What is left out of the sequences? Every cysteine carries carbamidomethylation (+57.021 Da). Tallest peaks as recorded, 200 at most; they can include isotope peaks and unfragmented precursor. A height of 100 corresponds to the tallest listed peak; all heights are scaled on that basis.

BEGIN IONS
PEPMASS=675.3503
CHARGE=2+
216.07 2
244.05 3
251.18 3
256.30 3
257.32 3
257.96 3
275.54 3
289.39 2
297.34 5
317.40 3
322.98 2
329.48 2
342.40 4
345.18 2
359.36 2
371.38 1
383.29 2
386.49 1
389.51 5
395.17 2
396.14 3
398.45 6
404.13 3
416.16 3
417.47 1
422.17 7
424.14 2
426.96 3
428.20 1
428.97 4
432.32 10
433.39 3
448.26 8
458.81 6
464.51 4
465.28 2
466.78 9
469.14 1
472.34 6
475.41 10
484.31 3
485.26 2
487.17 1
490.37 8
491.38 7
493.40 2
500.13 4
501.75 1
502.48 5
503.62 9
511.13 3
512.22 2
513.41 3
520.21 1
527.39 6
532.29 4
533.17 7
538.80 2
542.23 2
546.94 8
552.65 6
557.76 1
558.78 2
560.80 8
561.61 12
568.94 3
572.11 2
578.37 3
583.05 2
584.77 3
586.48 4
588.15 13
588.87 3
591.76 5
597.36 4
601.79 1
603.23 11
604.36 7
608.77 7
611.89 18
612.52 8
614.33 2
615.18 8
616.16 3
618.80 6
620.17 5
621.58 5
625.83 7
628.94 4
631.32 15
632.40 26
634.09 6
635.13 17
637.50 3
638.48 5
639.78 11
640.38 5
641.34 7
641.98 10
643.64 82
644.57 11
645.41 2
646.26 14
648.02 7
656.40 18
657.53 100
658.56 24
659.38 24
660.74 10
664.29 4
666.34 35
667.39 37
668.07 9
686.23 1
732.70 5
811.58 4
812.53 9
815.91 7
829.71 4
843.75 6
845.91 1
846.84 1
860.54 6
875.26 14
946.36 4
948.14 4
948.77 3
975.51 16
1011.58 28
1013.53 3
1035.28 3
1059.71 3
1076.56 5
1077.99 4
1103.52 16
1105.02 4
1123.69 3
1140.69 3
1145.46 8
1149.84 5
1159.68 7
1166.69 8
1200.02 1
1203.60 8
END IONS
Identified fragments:
404.13: y3
475.41: y4
975.51: y8
1103.52: y9
490.37: b4
875.26: b7
946.36: b8
1203.60: b10
666.34: p-H2O++
Proposed sequence: M[+15.9949]VKDQQEAEKK
Conf.: probable
Other candidates: -
Intensity explained: 11%; Bonds covered: 6 of 10; Taxon: Mus musculus; Neutral mass: 1348.686 Da; Order not shown by the fragments: M1-V2, Q5-E7, E9-K10

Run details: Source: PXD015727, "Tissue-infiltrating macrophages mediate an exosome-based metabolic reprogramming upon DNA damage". Sample species: Mus musculus. Experimental condition: run type: fraction series; material: bone marrow-derived macrophage conditioned medium; medium: serum-free medium; time: 24 hours culture; extract: SDS-PAGE gel slices, in-gel trypsin digest. The proteins were cleaved with trypsin. Acquisition instrument: LTQ Orbitrap. MS2 resolution: low (0.5 m/z tolerance).